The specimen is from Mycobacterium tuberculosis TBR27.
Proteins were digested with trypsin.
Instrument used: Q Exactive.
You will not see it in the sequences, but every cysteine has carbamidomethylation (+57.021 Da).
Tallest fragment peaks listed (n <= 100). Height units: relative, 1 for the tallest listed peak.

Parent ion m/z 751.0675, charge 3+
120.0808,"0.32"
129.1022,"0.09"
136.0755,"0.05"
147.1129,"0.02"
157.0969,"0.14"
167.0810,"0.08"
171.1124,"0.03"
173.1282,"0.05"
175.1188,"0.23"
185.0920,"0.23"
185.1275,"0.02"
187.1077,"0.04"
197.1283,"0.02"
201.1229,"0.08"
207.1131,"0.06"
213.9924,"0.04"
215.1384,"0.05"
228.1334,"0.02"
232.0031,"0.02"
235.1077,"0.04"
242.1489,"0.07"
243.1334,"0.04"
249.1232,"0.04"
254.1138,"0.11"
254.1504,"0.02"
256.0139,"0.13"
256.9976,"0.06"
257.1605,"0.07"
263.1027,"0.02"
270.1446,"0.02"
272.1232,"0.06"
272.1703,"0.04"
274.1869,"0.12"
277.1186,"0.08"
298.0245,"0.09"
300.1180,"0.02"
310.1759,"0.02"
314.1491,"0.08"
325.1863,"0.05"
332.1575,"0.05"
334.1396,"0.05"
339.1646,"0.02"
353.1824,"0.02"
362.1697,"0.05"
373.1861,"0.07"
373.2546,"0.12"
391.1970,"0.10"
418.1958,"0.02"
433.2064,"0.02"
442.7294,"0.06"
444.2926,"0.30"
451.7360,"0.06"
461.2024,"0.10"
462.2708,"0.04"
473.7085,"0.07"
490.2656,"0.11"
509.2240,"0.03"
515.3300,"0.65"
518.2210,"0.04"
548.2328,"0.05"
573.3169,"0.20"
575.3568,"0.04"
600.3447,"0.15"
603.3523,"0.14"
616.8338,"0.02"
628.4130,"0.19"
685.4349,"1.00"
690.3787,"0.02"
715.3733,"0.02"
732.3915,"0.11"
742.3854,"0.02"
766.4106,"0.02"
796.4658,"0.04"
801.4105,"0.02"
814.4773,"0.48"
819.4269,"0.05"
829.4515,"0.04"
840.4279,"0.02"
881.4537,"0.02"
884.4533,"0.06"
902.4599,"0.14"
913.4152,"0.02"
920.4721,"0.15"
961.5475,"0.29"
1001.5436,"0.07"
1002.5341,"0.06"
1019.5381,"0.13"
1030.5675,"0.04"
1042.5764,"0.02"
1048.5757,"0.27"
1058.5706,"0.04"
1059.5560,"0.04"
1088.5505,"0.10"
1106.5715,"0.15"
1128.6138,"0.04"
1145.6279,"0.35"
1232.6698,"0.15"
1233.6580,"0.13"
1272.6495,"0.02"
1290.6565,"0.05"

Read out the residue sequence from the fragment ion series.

Taking the precursor at m/z 751.0675 with its charge of 3+, we get a neutral mass of 2250.181 Da.

Reading from the C-terminal end, the y series starts at water plus a proton (19.018):
y1 175.1188: +156.1010 = R
y2 274.1869: +99.0681 = V
y3 373.2546: +99.0677 = V
y4 444.2926: +71.0380 = A
y5 515.3300: +71.0374 = A
y6 628.4130: +113.0830 = L/I
y7 685.4349: +57.0219 = G
y8 814.4773: +129.0424 = E
y9 961.5475: +147.0702 = F
y10 1048.5757: +87.0282 = S
y11 1145.6279: +97.0522 = P
y12 1232.6698: +87.0419 = S
Last y ion to MH+: 1018.52 = an unresolved gap

b ladder (N-terminus first), start = proton (1.007):
b 391.1970: +390.1897 = an unresolved gap
b 490.2656: +99.0686 = V
b 603.3523: +113.0867 = L/I
b 732.3915: +129.0392 = E
b 819.4269: +87.0354 = S
b 920.4721: +101.0452 = T
b 1019.5381: +99.0660 = V
b 1106.5715: +87.0334 = S
b 1290.6565: +184.0850 = a gap (could be P + S, in either order)

What the steps support is <390.1897>VLESTVSPSFEGLAAVVR; they leave the rest open. Read L as L or I.

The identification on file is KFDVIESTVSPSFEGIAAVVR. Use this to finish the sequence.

KFD weighs 390.190, for the gap of 390.1897.
Total: 2250.190 Da calculated, 2250.181 Da from the precursor.

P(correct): 99%
Peak assignments: y7 (685.43); y5 (515.33); y8 (814.48); y11 (1145.63); immonium F (120.08); y4 (444.29); y9 (961.55); y10 (1048.58); y1 (175.12); int. SP (185.09); y11++ (573.32); y6 (628.41); b10 (1106.57); b8 (920.47); y12 (1232.67); b8-H2O (902.46); int. SP-CO (157.10); b5 (603.35); b9 (1019.54); y12 M+1 (1233.66); y3 (373.25); y2 (274.19); int. SPS-H2O (254.11); b4 (490.27); b6 (732.39); int. PSFE (461.20); b3 (391.20); int. TV (201.12); int. FE (277.12); int. SP-H2O (167.08); int. PSF-H2O (314.15); int. GIA (242.15); y2-NH3 (257.16); b3-H2O (373.19); int. SPS (272.12); int. SF-CO (207.11); b8-H2O++ (451.74); int. TV-CO (173.13); b7 (819.43); int. FEG (334.14); b12 (1290.66); int. PSF (332.16); int. IE-CO (215.14); int. FDV (362.17); int. VS (187.11); int. PSFEG (518.22); int. SF (235.11); y10-H2O (1030.57); y8-H2O (796.47); y11-NH3 (1128.61); int. IE (243.13); a5 (575.36); int. FE-CO (249.12); a4 (462.27); int. GI (171.11); b7-H2O (801.41); b12-H2O (1272.65); int. FD (263.10); y12++ (616.83); int. IA (185.13)